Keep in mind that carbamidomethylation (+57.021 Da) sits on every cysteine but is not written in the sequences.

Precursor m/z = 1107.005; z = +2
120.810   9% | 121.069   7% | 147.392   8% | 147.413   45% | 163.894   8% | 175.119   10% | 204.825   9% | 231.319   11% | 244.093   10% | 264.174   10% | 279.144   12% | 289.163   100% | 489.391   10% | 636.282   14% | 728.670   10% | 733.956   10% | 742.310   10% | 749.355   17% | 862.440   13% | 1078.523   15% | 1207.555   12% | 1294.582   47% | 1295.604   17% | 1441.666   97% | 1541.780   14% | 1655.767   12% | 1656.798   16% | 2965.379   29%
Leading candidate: NSINEDVFSETDILTMN(deam)NR
Probability: 98%
Not ruled out: none in contention
Theoretical neutral mass: 2211.9954 Da
Backbone bonds with an ion: 10 of 18
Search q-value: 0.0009
Protein: Uncharacterized protein LOC113503658 (LOC113503658, A0A7E5WMB6)
Protein positions: 169-187
Residues the ladder does not order: N1-E5, D6-V7, T11-D12, T15-N17
Labelled peaks:
- 289.16: y2+
- 1441.67: y12+
- 1294.58: y11+
- 749.36: y6+
- 1078.52: y9+
- 636.28: y5+
- 862.44: y7+
- 1655.77: y14+
- 1207.56: y10+
- 244.09: NE internal
- 175.12: y1+

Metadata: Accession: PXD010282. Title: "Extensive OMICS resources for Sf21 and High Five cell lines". The study covers Spodoptera frugiperda and Trichoplusia ni. The peptides result from digestion with trypsin. Processing: isotope clusters collapsed and converted to charge 1; other peaks left as measured.